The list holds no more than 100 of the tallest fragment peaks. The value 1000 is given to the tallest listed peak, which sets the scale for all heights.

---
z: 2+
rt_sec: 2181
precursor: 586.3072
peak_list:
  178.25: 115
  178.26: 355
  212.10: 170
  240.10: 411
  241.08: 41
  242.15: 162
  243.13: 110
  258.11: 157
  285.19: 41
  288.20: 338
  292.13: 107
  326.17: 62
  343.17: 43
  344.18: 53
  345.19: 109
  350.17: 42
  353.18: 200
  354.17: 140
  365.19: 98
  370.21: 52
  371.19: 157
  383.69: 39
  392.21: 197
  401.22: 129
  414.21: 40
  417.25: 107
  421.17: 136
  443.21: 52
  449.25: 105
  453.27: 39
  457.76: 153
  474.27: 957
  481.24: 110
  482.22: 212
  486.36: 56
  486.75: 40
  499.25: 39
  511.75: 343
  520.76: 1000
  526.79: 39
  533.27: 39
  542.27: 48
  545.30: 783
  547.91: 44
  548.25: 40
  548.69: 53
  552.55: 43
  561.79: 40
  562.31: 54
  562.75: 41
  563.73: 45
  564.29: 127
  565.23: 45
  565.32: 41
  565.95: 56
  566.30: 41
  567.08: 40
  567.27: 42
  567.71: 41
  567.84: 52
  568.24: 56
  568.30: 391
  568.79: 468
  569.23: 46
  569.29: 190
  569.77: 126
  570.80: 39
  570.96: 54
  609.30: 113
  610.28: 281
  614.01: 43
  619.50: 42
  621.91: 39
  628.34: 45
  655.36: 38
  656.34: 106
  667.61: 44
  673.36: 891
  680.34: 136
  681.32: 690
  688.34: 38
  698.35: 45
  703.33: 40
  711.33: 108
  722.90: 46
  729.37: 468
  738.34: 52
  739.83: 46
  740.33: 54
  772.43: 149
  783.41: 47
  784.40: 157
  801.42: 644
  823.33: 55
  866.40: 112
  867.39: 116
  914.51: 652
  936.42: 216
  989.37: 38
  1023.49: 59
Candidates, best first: {"QEIQQAGERL": "99%"}
Formula: C48H82N16O18; Intensity explained: 66%; Cleavages seen: 8 of 9; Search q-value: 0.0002; From protein: Nuclear pore complex protein Nup93 (NUP93, Q8N1F7); Organism: Homo sapiens; Observed mass: 1170.600 Da; Stretches of unproven order: Q1-E2
Peak labels: 240.10 b2-H2O, 241.08 b2-NH3, 242.15 IQ internal, 243.13 EI internal, 258.11 b2, 288.20 y2, 343.17 GER internal, 353.18 b3-H2O, 354.17 b3-NH3, 370.21 IQQ internal, 371.19 b3, 392.21 y7-H2O²⁺, 401.22 y7²⁺, 414.21 AGER internal, 417.25 y3, 449.25 y8-NH3²⁺, 457.76 y8²⁺, 474.27 y4, 481.24 b4-H2O, 482.22 b4-NH3, 499.25 b4, 511.75 b9-H2O²⁺, 520.76 b9²⁺, 545.30 y5, 609.30 b5-H2O, 610.28 b5-NH3, 655.36 y6-H2O, 656.34 y6-NH3, 673.36 y6, 680.34 b6-H2O, 681.32 b6-NH3, 698.35 b6, 738.34 b7-NH3, 783.41 y7-H2O, 784.40 y7-NH3, 801.42 y7, 866.40 b8-H2O, 867.39 b8-NH3, 914.51 y8, 1023.49 b9-NH3

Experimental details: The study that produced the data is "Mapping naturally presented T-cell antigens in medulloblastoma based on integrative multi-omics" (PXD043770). The sample under study is from Homo sapiens. Recorded for this sample: material: brain tumor tissue; clinical group: medulloblastoma; extract: HLA class I immunoprecipitation (W6/32). No enzymatic digestion preceded the measurement of these peptides. The fragmentation method was CID, and the measurements were made on Orbitrap Fusion Lumos.